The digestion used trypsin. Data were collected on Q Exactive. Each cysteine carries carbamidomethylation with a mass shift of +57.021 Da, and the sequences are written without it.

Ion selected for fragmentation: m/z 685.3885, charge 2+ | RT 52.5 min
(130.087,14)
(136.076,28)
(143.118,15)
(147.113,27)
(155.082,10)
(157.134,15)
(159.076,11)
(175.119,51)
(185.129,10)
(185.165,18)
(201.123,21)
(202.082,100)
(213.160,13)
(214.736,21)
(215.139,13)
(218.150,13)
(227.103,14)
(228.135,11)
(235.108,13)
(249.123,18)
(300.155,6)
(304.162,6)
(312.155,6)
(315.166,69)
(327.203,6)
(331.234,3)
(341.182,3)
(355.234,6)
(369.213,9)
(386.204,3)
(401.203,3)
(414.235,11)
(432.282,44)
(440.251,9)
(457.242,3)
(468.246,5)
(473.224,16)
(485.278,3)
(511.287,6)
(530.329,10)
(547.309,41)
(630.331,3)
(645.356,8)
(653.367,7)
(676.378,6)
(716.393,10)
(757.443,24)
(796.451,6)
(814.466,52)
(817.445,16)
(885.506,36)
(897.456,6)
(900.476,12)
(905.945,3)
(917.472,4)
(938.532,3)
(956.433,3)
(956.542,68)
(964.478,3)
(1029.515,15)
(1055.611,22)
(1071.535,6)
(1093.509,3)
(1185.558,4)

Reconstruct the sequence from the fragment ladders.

The 2+ precursor at m/z 685.3885 corresponds to a neutral mass of 1368.762 Da.

Take water plus a proton (19.018) as the start and read the y series from the C-terminus:
y1 147.113: +128.095 = K
y2 218.150: +71.037 = A
y3 331.234: +113.084 = L/I
y4 432.282: +101.048 = T
y5 547.309: +115.027 = D
y7 757.443: +210.134 = a gap that fits L/I + P (order open)
y8 814.466: +57.023 = G
y9 885.506: +71.040 = A
y10 956.542: +71.036 = A
y11 1055.611: +99.069 = V
Delta mass, final y ion to intact peptide (MH+): 314.16 = a gap that fits K + W (order open)

The b series goes from the N-terminus, and its starting value is a proton (1.007):
b2 202.082: +201.075 = a gap that fits N + S (order open)
b3 315.166: +113.084 = L/I
b4 414.235: +99.069 = V

Result: [gap 201.075]LVAAG[gap 210.134]DTLAK, incomplete where a mass is shown. Read L as L or I.

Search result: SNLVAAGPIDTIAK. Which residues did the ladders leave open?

201.075 = SN (calculated 201.075)
210.134 = PI (calculated 210.137)
The whole peptide comes to 1368.761 Da, against 1368.762 measured.

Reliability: 0.99
Peaks accounted for:
y1	147.113
y2	218.150
y3	331.234
y4	432.282
y5	547.309
y7	757.443
y8	814.466
y9	885.506
y10	956.542
y11	1055.611
b2	202.082
b3	315.166
b4	414.235
y1-NH3	130.087
y2-NH3	201.123
y8-H2O	796.451
y10-H2O	938.532
b5-NH3	468.246
precursor-H2O²⁺	676.378
int. GP	155.082
int. IA-CO	157.134
int. IA	185.129
int. LV-CO	185.165
int. LV	213.160
int. TI	215.139
int. NL	228.135
int. NLV	327.203
int. LVAA	355.234
int. DTIA	401.203